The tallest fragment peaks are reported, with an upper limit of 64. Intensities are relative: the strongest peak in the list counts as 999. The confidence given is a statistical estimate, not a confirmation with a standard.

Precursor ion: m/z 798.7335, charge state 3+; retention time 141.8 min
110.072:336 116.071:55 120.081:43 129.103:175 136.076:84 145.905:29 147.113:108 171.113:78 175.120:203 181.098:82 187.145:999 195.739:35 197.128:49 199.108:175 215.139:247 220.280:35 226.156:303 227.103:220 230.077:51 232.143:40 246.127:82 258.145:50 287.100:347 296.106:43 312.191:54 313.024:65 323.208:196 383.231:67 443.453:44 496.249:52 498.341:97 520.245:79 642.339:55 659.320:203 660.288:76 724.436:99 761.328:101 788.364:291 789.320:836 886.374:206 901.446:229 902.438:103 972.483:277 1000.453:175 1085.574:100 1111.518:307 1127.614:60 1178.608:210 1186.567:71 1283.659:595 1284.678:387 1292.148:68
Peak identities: y1 +R 175.120 | y2 +G 232.143 | y4 +TY 496.249 | y5 +Y 659.320 | y6 +E 788.364 | y7 +L 901.446 | y8 +A 972.483 | y9 +L 1085.574 | y11 +PT 1283.659 | y11 2+ 642.339 | b5 660.288 | b6 +E 789.320 | b7 +P 886.374 | b9 +PK 1111.518 | a2 246.127 | a6 761.328 | internal-PT-CO 171.113 | internal-PT-H2O 181.098 | internal-TL-CO 187.145 | internal-TL-H2O 197.128 | internal-PT 199.108 | internal-TL 215.139 | internal-PK 226.156 | internal-EP 227.103 | internal-PTL 312.191 | internal-PPK 323.208 | internal-PTLA 383.231 | Imm-Y 136.076
Best hit: C[+57.0215]LDRDEPPKPTLALEYTYGR
Estimated confidence: 99%
Modifications: carbamidomethylation on C1; Calculated monoisotopic mass: 2393.1685 Da; Error: +4.2 ppm; Bonds covered: 12 of 19; Source protein: Cytoplasmic dynein 2 light intermediate chain 1 (DYNC2LI1, Q8TCX1); Species: Homo sapiens

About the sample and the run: Sample from Homo sapiens. Sample conditions: strain: HEK293T; material: cells; method: Q Exactive, data-dependent MS/MS. Enzyme used for proteolysis: trypsin. Fragmented by HCD.